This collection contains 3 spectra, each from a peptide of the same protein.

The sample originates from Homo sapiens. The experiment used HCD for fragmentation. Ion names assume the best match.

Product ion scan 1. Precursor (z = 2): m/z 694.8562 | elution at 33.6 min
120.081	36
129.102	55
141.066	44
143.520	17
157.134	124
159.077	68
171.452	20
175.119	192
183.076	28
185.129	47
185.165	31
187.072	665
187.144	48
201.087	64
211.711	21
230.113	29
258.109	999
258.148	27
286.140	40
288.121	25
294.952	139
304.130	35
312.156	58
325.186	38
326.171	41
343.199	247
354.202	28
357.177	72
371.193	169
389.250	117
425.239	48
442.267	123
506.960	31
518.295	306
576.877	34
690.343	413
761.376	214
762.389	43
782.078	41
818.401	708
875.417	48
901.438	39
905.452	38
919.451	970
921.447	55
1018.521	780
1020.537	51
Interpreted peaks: 157.13 (AI-CO internal), 159.08 (a2), 175.12 (y1), 183.08 (EA-H2O internal), 185.13 (AI internal), 187.07 (b2), 201.09 (EA internal), 230.11 (a3), 258.11 (b3), 258.15 (VTG internal), 343.20 (a4), 371.19 (b4), 389.25 (y3), 518.30 (y4), 690.34 (y6), 761.38 (y7), 818.40 (y8), 901.44 (y9-H2O), 919.45 (y9), 1018.52 (y10)
Top candidate: GEAIVTGAGDETLR
Certainty: almost certain, 99%

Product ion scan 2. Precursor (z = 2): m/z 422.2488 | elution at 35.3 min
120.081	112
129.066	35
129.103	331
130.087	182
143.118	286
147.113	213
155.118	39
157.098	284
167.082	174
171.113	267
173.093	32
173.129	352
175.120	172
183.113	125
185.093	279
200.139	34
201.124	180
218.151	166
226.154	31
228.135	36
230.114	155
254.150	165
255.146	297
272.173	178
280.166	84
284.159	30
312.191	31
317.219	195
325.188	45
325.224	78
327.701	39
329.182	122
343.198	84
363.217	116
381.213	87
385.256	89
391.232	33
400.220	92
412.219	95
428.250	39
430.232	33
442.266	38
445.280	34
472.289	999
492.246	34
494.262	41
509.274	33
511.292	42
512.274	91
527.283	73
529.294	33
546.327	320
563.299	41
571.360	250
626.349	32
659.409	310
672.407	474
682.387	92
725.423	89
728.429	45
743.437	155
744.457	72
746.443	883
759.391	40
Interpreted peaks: 129.10 (y1-H2O), 130.09 (y1-NH3), 147.11 (y1), 157.10 (a2), 167.08 (b2-H2O), 185.09 (b2), 200.14 (y2-H2O), 201.12 (y2-NH3), 218.15 (y2), 280.17 (b3-H2O), 317.22 (y3), 325.19 (LTQ-H2O internal), 329.18 (TQV internal), 343.20 (LTQ internal), 381.21 (b4-H2O), 400.22 (TQVA internal), 428.25 (y4-NH3), 430.23 (SLTQ internal), 442.27 (LTQV internal), 445.28 (y4), 509.27 (b5-H2O), 527.28 (b5), 529.29 (y5-NH3), 546.33 (y5), 626.35 (b6), 659.41 (y6), 728.43 (y7-H2O), 746.44 (y7)
Top candidate: PSLTQVAK
Certainty: almost certain, 99%

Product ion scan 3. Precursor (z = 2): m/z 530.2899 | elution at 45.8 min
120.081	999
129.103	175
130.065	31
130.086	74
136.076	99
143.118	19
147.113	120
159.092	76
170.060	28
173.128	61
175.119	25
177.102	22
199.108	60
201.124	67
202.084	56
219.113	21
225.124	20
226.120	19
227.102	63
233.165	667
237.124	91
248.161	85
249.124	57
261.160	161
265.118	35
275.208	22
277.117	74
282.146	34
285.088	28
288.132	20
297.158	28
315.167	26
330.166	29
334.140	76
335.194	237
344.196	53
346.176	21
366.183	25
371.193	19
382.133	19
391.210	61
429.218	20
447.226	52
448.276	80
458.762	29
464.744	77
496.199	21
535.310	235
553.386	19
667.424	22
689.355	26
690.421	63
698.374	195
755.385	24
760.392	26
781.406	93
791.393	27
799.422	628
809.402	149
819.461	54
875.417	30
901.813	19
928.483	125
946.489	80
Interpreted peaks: 120.08 (Imm-F), 129.10 (y1-H2O), 130.09 (y1-NH3), 136.08 (Imm-Y), 147.11 (y1), 173.13 (SL-CO internal), 201.12 (SL internal), 233.17 (a2), 237.12 (TY-CO internal), 248.16 (y2), 249.12 (FT internal), 261.16 (b2), 265.12 (TY internal), 335.19 (y3), 344.20 (b3-H2O), 391.21 (y7-H2O^2), 448.28 (y4), 464.74 (y8-H2O^2), 535.31 (y5), 698.37 (y6), 781.41 (y7-H2O), 799.42 (y7), 928.48 (y8-H2O), 946.49 (y8)
Top candidate: LFTYSLSTK
Certainty: almost certain, 99%

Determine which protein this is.
Fizzy-related protein homolog (FZR1, Q9UM11).

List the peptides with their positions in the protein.
LFTYSLSTK (127-135), PSLTQVAK (431-438), GEAIVTGAGDETLR (455-468).

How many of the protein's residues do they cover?
The protein has 496 residues and they cover 31 of them (6%).